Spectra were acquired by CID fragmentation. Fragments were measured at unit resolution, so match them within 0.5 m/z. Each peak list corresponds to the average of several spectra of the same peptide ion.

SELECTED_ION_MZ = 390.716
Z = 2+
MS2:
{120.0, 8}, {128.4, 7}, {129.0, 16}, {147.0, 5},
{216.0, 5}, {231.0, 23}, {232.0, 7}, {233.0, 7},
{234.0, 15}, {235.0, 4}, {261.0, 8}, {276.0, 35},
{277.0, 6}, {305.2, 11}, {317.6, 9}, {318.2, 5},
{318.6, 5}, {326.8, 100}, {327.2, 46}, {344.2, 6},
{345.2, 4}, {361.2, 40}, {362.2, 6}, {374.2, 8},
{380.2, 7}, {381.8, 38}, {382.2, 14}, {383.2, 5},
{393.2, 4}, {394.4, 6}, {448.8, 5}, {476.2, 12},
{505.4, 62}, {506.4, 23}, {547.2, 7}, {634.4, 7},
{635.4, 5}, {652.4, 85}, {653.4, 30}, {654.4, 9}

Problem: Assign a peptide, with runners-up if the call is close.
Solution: GAFLSASK
Estimated confidence: 0.99

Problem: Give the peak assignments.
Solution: F immonium = 120.0 | b2 = 129.0 | y1 = 147.0 | y2-18 = 216.0 | y2 = 234.0 | b3 = 276.0 | y3 = 305.2 | y6^2 = 326.8 | y4-18 = 374.2 | precursor-18^2 = 381.8 | b5 = 476.2 | y5 = 505.4 | y5 M+1 = 506.4 | b6 = 547.2 | y6 = 652.4 | y6 M+1 = 653.4

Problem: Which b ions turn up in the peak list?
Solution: b2, b3, b5 and b6.

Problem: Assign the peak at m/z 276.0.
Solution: m/z 276.0, ion b3, the first 3 residues (GAF), charge 1+.